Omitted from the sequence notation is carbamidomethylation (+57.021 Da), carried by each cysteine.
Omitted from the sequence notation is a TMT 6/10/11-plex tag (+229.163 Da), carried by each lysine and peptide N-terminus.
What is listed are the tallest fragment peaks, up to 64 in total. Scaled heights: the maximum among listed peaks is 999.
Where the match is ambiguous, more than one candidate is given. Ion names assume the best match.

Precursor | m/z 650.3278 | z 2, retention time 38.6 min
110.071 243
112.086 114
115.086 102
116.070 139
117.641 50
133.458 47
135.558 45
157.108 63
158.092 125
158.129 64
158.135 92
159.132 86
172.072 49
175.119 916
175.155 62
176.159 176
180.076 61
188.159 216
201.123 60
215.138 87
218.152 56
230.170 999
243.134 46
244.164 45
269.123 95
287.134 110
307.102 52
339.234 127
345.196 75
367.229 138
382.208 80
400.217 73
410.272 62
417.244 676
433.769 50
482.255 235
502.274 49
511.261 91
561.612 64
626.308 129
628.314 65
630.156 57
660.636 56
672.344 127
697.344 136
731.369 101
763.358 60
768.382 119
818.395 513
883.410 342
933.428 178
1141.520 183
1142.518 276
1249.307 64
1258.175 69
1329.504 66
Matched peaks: 175.119: y1+ +R | 417.244: y3+ +LE | 731.369: y7+ | 818.395: y8+ +S | 933.428: y9+ +D | 367.229: b1+ +H | 482.255: b2+ +D | 626.308: b4+ +SG | 697.344: b5+ +A | 768.382: b6+ +A | 883.410: b7+ +D | 157.108: y1-H2O+ | 158.092: y1-NH3+ | 287.134: y2-NH3+ | 400.217: y3-NH3+ | 339.234: a1+ | 215.138: LE-CO internal | 243.134: LE internal | 110.071: H immonium | 112.086: R-NH3 immonium | 230.170: cleaved tag
Best candidate: HDSGAADLER
Conf.: 0.99
Mods: only the fixed ones; Formula: C50[13C]4H87N16[15N]O20; Precursor mass error: -0.6 ppm; Explained intensity: 65%; Bond coverage: 8 of 9; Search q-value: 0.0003; Protein match: Huntingtin-interacting protein K (HYPK, Q9NX55); Location: 28-37; Species: Homo sapiens

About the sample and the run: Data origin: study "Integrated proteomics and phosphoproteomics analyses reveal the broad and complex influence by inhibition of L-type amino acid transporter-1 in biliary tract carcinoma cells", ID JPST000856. Taxonomy: Homo sapiens. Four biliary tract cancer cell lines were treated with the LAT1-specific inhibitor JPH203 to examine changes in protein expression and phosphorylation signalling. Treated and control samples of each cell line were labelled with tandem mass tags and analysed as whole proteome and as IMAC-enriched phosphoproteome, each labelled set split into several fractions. Experimental condition: strain: KKU-100; material: biliary tract cancer cells; extract: whole proteome. Digestion of the proteins employed trypsin. Spectra were acquired on Q Exactive.